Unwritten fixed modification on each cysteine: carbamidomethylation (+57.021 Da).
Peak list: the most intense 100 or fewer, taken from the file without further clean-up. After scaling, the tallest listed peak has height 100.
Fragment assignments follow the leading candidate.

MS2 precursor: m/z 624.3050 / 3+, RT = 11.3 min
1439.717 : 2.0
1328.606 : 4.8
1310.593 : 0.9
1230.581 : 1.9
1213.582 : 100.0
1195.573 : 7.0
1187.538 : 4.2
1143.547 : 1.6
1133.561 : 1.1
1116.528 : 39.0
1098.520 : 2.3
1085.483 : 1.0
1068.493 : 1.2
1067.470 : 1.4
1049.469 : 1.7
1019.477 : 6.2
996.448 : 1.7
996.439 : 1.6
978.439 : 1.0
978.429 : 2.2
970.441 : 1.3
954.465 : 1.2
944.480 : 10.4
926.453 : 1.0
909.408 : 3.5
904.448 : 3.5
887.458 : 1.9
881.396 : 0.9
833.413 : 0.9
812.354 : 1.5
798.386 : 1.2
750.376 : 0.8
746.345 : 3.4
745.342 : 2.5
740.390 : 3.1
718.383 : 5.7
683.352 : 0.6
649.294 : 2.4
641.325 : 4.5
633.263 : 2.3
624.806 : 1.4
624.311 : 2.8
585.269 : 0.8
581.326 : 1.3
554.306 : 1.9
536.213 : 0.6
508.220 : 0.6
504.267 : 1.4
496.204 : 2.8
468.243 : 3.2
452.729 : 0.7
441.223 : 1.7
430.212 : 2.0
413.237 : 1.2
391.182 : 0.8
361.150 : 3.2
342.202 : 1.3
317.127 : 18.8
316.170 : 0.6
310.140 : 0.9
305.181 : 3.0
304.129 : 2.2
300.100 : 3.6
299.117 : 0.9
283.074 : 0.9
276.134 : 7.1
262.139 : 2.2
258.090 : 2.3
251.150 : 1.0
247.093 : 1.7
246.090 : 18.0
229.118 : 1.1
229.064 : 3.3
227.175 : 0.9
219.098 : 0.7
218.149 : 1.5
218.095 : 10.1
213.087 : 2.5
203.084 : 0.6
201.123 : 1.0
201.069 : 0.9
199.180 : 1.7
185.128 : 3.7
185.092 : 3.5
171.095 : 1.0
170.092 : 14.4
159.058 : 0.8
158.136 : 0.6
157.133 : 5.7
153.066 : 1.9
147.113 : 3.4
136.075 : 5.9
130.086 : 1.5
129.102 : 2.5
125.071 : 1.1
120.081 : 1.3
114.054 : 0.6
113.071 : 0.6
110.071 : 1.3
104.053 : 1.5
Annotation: 147.113 = y1; 218.149 = y2; 305.181 = y3; 468.243 = y4; 581.326 = y5; 718.383 = y6; 833.413 = y7; 904.448 = y8; 452.729 = y8^2; 1019.477 = y9; 1116.528 = y10; 1213.582 = y11; 1328.606 = y12; 246.090 = b2; 317.127 = b3; 430.212 = b4; 129.102 = y1-H2O; 130.086 = y1-NH3; 201.123 = y2-NH3; 1098.520 = y10-H2O; 1195.573 = y11-H2O; 1310.593 = y12-H2O; 229.064 = b2-NH3; 299.117 = b3-H2O; 300.100 = b3-NH3; 218.095 = a2; 157.133 = internal AI-CO; 185.092 = internal DP-CO; 185.128 = internal AI; 199.180 = internal IL-CO; 203.084 = internal MA; 213.087 = internal DP; 227.175 = internal IL; 229.118 = internal LD; 251.150 = internal HL; 310.140 = internal DPP; 316.170 = internal MAI; 342.202 = internal ILD; 413.237 = internal AILD; 496.204 = internal PPDAD; 633.263 = internal PPDADH; 649.294 = internal PDADHL; 104.053 = imm M; 110.071 = imm H; 136.075 = imm Y; 158.136 = internal AI-CO iso1; 219.098 = a2 iso1; 247.093 = b2 iso1
Call: NMAILDPPDADHLYSAK
Probability correct: 99%
Alternative assignments: none
Mods: none; Neutral mass: 1869.893 Da

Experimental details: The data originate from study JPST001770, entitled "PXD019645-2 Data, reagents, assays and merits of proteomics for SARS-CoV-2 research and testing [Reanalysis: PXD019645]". The proteins were cleaved with trypsin. Measurements were performed with Orbitrap Fusion Lumos as the instrument.